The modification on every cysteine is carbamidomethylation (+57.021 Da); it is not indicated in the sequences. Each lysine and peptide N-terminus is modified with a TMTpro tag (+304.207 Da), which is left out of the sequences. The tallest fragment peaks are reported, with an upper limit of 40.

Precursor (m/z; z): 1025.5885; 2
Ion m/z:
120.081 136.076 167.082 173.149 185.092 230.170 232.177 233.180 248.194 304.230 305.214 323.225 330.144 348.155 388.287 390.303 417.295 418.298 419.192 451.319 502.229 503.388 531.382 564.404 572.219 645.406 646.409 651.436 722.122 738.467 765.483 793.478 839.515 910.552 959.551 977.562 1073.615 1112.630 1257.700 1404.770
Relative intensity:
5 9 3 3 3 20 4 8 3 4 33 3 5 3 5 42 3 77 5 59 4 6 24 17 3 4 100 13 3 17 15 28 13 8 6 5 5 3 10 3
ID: LIDFPSYATSSIK
Certainty: 0.99
Modified residues: only the fixed ones
Calculated monoisotopic mass: 2049.1643 Da
Precursor error: -0.9 ppm
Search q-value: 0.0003
Precursor neutral mass: 2049.162 Da
Order not shown by the fragments: P5-S6
Assignments: y1 (451.319); y2 (564.404); y3 (651.436); y4 (738.467); y5 (839.515); y6 (910.552); y7 (1073.615); y9 (1257.700); y10 (1404.770); b1 (418.298); b2 (531.382); b3 (646.409); b4 (793.478); b6 (977.562); b6-H2O (959.551); a1 (390.303); a2 (503.388); a4 (765.483); PS-H2O internal (167.082); PS internal (185.092); PSY-H2O internal (330.144); PSY internal (348.155); PSYA internal (419.192); immonium F (120.081); immonium Y (136.076); tag ion (305.214)

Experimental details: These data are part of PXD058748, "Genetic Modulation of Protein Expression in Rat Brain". The sample comes from Rattus norvegicus. Proteins were cut into peptides with trypsin. MS2 spectra: HCD, acquired on Orbitrap Fusion.